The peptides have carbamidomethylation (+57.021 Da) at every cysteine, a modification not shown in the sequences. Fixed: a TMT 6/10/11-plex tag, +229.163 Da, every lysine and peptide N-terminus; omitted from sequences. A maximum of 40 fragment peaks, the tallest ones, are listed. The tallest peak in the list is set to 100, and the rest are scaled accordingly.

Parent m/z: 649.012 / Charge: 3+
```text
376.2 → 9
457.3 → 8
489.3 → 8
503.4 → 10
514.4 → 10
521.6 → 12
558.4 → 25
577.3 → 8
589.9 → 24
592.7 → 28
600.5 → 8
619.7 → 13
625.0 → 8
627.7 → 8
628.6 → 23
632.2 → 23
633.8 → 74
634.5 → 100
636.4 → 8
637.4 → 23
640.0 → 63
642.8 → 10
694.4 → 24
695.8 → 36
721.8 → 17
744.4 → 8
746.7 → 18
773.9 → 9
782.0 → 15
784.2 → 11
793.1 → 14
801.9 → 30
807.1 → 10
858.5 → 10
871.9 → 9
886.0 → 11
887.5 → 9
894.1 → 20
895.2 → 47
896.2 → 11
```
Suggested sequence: unknown

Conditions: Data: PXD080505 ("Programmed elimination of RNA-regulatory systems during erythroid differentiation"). Organisms in this study: Homo sapiens and Mus musculus. Peptides were produced with trypsin as the protease. Method used for fragmentation: CID. MS2 resolution: low (0.5 m/z tolerance).